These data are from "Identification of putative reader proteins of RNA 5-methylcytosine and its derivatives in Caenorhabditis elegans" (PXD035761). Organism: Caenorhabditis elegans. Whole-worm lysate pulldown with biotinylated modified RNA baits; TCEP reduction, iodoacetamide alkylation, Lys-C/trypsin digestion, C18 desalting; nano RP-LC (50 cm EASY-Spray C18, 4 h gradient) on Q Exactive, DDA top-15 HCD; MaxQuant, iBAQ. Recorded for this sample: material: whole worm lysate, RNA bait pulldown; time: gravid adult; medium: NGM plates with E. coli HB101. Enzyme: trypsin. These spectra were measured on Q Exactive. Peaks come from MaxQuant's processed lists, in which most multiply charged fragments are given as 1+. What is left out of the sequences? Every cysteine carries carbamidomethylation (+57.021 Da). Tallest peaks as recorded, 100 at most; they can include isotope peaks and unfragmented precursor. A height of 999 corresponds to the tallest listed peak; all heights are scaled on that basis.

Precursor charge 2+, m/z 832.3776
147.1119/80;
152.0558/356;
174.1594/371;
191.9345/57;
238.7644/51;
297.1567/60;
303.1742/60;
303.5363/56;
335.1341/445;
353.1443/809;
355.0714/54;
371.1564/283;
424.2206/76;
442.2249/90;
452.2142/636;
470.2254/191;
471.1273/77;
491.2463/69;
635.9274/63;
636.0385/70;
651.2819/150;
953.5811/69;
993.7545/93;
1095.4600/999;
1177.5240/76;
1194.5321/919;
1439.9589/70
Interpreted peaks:
ion	m/z
y9	1095.46
y10	1194.53
b4-H2O	353.14
b5-H2O	452.21
b4	371.16
b5	470.23
y5	651.28
y1	147.11
y4	491.25
Proposed sequence: [Gln->pyro-Glu]-QASTVVSDELCNTEK
Certainty: fairly high, 90%
Other candidates: none close
Molecular formula: C67H110N18O29S; Theoretical neutral mass: 1662.7407 Da; Precursor error: -0.0 ppm; Intensity explained: 65%; Protein: Nuclear anchorage protein 1 (anc-1, Q9N4M4); Residues: 2004-2018; Protein's organism: Caenorhabditis elegans; Observed mass: 1662.741 Da; Stretches of unproven order: Q1-T4, S7-L10, N12-E14